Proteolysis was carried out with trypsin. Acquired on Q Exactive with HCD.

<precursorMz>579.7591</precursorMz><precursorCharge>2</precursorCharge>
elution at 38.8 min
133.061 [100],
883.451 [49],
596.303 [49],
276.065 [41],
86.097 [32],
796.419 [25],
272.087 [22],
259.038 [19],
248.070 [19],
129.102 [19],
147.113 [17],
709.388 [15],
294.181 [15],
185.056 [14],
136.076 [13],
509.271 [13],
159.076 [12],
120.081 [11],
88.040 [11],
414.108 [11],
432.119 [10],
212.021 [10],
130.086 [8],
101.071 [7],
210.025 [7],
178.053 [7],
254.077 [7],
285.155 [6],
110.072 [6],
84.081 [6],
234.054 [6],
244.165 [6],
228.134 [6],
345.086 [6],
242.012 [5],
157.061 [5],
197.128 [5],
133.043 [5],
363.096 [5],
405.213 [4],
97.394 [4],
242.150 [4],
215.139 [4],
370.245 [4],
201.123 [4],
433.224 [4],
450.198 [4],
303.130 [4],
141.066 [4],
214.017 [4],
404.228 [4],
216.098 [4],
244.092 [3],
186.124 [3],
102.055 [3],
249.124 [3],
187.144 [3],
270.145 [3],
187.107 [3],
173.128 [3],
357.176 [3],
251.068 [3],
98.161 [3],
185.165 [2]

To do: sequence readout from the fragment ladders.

The neutral mass of the precursor (m/z 579.7591, 2+) is 1157.504 Da.

y ladder from the C-terminus, baseline water + proton = 19.018:
y1 147.113: +128.095 = K
y2 294.181: +147.068 = F
y4 509.271: +215.090 = a gap (could be N + T, or Q + S, in either order)
y5 596.303: +87.032 = S
y6 709.388: +113.085 = L/I
y7 796.419: +87.031 = S
y8 883.451: +87.032 = S
From: last y ion; to: whole peptide (MH+); difference: 275.06 = a gap (could be C(+57.02) + D, in either order)

Take a proton (1.007) as the start and read the b series from the N-terminus:
b2 276.065: +275.058 = a gap (could be C(+57.02) + D, in either order)
b3 363.096: +87.031 = S

Sequence with mass gaps: [275.058 Da]SSLS[215.090 Da]FK. Read L as L or I.

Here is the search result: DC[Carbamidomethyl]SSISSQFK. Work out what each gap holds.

Gap 275.058 -> DC[Carbamidomethyl] (275.058)
Gap 215.090 -> SQ (215.091)
Calculated mass 1157.502 Da; observed 1157.504 Da.

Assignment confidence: 99%
Explained peaks: 147.113: y1, 294.181: y2, 509.271: y4, 596.303: y5, 709.388: y6, 796.419: y7, 883.451: y8, 276.065: b2, 363.096: b3, 129.102: y1-18, 130.086: y1-17, 404.228: y3-18, 405.213: y3-17, 433.224: y8-18^2, 345.086: b3-18, 432.119: b4-18, 88.040: a1, 248.070: a2, 173.128: internal-SI-28, 201.123: internal-SI, 216.098: internal-SQ, 303.130: internal-SSQ, 450.198: internal-SSQF, 84.081: imm K-17, 86.097: imm L/I, 101.071: imm Q, 120.081: imm F, 133.043: imm C(cam)